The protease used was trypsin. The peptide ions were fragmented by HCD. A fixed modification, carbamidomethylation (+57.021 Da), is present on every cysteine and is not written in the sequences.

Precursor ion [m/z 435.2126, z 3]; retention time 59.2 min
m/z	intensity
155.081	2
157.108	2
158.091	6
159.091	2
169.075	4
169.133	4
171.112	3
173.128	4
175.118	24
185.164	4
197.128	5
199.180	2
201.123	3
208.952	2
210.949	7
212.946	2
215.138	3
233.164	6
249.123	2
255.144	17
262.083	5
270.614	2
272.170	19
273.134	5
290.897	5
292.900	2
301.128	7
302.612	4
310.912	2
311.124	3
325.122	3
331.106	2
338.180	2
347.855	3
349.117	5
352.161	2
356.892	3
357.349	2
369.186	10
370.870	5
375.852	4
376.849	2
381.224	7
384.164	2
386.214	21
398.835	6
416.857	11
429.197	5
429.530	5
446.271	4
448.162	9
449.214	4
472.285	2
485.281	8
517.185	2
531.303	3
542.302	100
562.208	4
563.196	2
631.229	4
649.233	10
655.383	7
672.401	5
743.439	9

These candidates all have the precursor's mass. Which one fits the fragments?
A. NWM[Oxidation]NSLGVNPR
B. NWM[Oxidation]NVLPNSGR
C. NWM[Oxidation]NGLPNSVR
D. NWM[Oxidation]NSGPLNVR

A, which is NWM[Oxidation]NSLGVNPR. b and y ions that find a matching peak: 10 for A, 4 for B, 4 for C and 6 for D.

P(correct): 99%
Assigned peaks:
175.118 y1
272.170 y2
386.214 y3
485.281 y4
542.302 y5
655.383 y6
301.128 b2
448.162 b3
562.208 b4
649.233 b5
157.108 y1-H2O
158.091 y1-NH3
255.144 y2-NH3
369.186 y3-NH3
384.164 b3-CH4SO
631.229 b5-H2O
273.134 a2
429.530 precursor-NH3+++
171.112 int(LG)
173.128 int(SL-CO)
201.123 int(SL)
262.083 int(M[Oxidation]N)
331.106 int(M[Oxidation]NS-H2O)
349.117 int(M[Oxidation]NS)
159.091 W immonium